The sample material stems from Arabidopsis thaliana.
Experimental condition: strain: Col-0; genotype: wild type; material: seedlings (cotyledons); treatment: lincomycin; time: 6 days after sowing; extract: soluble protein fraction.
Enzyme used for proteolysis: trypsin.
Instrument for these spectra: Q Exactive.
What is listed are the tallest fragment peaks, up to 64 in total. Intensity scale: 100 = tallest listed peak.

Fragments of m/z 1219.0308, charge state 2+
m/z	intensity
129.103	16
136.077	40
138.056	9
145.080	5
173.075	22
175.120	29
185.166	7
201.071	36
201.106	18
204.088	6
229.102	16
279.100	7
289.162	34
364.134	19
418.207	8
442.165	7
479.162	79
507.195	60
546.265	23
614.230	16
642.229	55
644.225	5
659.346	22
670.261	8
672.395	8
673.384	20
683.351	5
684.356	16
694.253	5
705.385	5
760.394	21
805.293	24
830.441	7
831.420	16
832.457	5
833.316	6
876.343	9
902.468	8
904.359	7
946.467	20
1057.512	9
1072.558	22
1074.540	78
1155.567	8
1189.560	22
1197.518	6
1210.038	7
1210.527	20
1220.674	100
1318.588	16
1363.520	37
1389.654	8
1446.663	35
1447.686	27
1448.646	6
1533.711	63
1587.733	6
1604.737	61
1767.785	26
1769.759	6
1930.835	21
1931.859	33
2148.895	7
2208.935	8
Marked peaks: 1074.54 y8 | 1533.71 y13 | 1604.74 y14 | 507.20 b4 | 136.08 imm Y | 1363.52 b12 | 1446.66 y12 | 289.16 y2 | 175.12 y1 | 1767.79 y15 | 546.27 y4 | 1189.56 y9 | 659.35 y5 | 1930.84 y16 | 760.39 y6 | 946.47 y7 | 1210.53 precursor-NH3(2+) | 1318.59 y10 | 229.10 b2-H2O | 1057.51 y8-NH3 | 670.26 b5 | 418.21 y3 | 1389.65 y11 | 904.36 b7 | 2148.90 b18 | 1210.04 precursor-H2O(2+) | 1587.73 y14-NH3 | 833.32 b6
Candidate sequences:
1) M(+15.99)VYD(-18.01)YYASGAEDQWTLQENR | tentative, 50%
Neutral mass: 2436.047 Da